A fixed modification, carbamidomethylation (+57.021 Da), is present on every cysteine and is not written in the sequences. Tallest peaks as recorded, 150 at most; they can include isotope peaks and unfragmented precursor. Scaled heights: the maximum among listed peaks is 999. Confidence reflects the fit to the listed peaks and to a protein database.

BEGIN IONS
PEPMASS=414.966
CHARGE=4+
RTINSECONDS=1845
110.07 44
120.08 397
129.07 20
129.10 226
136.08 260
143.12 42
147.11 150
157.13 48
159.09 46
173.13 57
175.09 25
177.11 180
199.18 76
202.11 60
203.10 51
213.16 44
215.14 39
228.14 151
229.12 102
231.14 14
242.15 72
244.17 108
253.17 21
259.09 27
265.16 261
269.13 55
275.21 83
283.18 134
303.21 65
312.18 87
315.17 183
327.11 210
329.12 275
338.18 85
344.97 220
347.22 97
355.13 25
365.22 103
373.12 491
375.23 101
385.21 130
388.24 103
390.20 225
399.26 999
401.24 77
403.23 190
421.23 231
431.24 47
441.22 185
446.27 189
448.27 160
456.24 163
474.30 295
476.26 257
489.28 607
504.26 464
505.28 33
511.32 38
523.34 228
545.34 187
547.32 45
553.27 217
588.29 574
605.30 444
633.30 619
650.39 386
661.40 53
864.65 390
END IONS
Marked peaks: 147.11: y1 +K, 275.21: y2 +K, 650.39: y5 +DLF, 456.24: y7^2 +NM[Oxidation], 385.21: y9^3 +EL, 228.14: b2 +AR, 504.26: b4 +FE, 633.30: b5 +E, 129.10: y1-H2O, 347.22: a3, 476.26: a4, 605.30: a5, 120.08: Imm-F
Proposed sequence: ARFEELNM[Oxidation]DLFKK (confidence 0.99)
Modified residues: oxidation on M8
Formula: C74H117N19O22S
Calculated monoisotopic mass: 1655.8341 Da
Matched intensity: 29%
Bonds covered: 7 of 12
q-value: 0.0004
Observed mass: 1655.835 Da

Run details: The sample comes from Chlamydomonas reinhardtii. Experimental condition: material: cells, membrane-enriched pellet; treatment: UV-B; time: 16 h; medium: High Salt Medium. The digest was prepared with trypsin. Acquired on Q Exactive HF.